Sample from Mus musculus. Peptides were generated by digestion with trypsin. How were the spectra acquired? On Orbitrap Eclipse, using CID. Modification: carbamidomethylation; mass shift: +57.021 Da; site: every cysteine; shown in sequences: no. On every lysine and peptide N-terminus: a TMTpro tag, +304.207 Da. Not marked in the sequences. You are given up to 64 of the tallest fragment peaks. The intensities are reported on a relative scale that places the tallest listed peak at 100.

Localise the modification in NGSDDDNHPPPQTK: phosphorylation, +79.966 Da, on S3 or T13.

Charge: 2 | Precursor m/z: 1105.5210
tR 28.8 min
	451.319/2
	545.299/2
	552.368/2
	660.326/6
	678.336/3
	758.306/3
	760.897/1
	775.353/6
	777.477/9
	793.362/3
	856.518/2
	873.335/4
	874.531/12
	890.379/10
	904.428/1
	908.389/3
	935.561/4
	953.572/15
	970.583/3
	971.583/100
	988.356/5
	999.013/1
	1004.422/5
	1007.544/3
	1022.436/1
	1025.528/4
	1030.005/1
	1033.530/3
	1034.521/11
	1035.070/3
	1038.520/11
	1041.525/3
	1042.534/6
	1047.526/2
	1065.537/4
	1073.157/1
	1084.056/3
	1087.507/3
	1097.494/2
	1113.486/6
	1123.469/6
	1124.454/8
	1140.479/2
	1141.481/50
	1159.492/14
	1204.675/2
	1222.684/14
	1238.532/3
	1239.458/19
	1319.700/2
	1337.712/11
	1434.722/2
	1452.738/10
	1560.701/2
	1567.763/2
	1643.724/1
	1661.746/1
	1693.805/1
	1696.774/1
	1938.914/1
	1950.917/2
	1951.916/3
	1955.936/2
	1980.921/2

With the modification on S3 there is a fit to y6 at 971.583, y8 at 1222.684 and b8 at 1239.458; with it on T13 there is not. NGS[Phospho]DDDNHPPPQTK, with S3 as the site.

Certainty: confident, 99%
Annotation:
y1 451.32
y2 552.37
y4 777.48
y5 874.53
y6 971.58
y8 1222.68
y9 1337.71
y10 1452.74
y11 1567.76
b4 758.31
b5 873.34
b6 988.36
b8 1239.46
y5-H2O 856.52
y6-H2O 953.57
y8-H2O 1204.68
y9-H2O 1319.70
y10-H2O 1434.72
y13-H3PO4 1693.81
b3-H3PO4 545.30
b4-H3PO4 660.33
b5-H3PO4 775.35
b6-H3PO4 890.38
b7-H3PO4 1004.42
b8-H3PO4 1141.48
b9-H3PO4 1238.53
b12-H3PO4 1560.70
b13-H3PO4 1661.75